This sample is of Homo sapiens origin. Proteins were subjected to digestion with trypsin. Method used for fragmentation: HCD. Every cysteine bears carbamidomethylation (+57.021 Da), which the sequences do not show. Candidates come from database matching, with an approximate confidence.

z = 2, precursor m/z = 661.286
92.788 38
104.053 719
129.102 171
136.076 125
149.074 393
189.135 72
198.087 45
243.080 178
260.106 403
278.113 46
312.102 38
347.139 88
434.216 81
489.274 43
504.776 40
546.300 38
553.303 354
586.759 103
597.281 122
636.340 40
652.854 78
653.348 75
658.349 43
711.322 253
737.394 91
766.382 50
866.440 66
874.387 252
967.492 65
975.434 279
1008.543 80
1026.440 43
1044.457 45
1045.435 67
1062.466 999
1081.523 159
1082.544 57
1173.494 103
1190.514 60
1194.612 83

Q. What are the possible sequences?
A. MQSTYNYNMR[Methyl]
Probability: 99%

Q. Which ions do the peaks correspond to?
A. y1 at 189.14, y3 at 434.22, y4 at 597.28, y5 at 711.32, y6 at 874.39, y7 at 975.43, y8 at 1062.47, y9 at 1190.51, b2 at 260.11, b3 at 347.14, y8-H2O at 1044.46, y8-NH3 at 1045.44, y9-NH3 at 1173.49, y9-H2O^2 at 586.76, b2-NH3 at 243.08, internal-YN at 278.11, imm M at 104.05, imm Y at 136.08